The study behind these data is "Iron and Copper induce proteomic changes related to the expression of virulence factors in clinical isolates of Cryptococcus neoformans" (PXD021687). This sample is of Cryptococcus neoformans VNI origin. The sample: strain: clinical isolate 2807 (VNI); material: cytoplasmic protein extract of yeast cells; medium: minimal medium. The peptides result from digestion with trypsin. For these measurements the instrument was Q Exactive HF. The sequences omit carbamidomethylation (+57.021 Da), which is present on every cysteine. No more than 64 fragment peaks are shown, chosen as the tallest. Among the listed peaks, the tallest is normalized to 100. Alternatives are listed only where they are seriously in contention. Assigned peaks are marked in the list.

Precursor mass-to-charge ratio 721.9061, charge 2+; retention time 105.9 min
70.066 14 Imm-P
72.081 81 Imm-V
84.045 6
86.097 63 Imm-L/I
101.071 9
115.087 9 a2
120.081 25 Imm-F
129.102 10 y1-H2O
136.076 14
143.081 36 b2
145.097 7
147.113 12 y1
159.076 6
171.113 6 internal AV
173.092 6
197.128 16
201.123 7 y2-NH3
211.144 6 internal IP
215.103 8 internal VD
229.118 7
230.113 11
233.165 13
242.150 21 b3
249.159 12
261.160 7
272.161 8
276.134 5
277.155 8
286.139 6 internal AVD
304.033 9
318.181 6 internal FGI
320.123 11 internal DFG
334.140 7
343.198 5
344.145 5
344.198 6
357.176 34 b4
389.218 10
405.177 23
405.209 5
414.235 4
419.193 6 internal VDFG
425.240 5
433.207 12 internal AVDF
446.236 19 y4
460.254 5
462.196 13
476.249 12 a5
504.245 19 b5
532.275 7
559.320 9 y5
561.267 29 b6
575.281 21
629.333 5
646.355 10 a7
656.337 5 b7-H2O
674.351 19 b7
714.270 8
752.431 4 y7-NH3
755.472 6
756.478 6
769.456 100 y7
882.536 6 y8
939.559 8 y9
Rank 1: AAVDFGIPLINNAK [99%]
Calculated monoisotopic mass: 1441.7929 Da; Mass error: +3.3 ppm; Explained intensity: 68%; Backbone bonds with an ion: 9 of 13; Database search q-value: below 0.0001; Protein: Ammonium-dependent carbamoyl phosphate synthetase (CNAG_06112, J9VY44); Observed mass: 1441.798 Da